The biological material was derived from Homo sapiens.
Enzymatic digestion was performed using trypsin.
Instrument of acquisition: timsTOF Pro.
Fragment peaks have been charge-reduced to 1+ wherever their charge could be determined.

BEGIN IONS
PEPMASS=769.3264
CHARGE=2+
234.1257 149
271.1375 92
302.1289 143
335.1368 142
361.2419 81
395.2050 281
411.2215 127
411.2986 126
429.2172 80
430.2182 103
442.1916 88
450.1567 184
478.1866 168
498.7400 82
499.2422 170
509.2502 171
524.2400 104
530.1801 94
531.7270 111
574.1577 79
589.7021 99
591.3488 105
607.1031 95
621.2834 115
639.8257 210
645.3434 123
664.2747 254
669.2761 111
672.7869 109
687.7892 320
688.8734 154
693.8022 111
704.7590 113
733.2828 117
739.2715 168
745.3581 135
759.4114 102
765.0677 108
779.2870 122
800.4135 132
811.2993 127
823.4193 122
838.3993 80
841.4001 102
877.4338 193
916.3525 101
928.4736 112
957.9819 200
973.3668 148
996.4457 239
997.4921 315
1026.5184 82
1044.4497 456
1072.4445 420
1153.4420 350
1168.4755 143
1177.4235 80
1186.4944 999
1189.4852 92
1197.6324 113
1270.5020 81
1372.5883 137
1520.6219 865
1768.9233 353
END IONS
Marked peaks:
687.7892: y12(2+)
450.1567: b4
916.3525: b8
973.3668: b9 +G
1072.4445: b10 +V
1186.4944: b11 +N
1372.5883: b12 +W
478.1866: b9-H2O(2+)
1168.4755: b11-H2O
1044.4497: a10
271.1375: internal-GVN
Matches: {"YGDNNHSQGVNWF": "99%"}
Modifications: none
Monoisotopic mass: 1536.6382 Da
Error: +0.0 ppm
Backbone bonds with an ion: 7 of 12
Protein: Tenascin (TNC, P24821)
Protein positions: 2158-2170
Peptide ends: one end was not made by the enzyme